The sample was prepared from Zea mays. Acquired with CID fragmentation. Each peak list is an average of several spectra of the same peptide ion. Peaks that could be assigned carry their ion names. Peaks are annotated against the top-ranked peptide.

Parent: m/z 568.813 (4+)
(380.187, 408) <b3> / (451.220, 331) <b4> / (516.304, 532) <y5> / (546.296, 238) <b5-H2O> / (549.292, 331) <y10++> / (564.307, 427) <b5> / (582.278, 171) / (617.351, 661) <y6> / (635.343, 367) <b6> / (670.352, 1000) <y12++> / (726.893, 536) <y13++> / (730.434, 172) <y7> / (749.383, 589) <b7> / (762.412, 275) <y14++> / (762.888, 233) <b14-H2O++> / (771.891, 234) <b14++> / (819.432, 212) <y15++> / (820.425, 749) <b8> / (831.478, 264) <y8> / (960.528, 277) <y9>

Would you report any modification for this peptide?
Modifications to report: none.

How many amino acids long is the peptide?
Residue count: 21.

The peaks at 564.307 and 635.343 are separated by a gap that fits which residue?
The gap is 71.036, which matches alanine (A), residue mass 71.037.

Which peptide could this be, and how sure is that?
ELHALANALLEHETLTGAQIK (very high, 99%)

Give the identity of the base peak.
The ion y12++ accounts for m/z 670.352: the last 12 residues (LEHETLTGAQIK), charge 2+.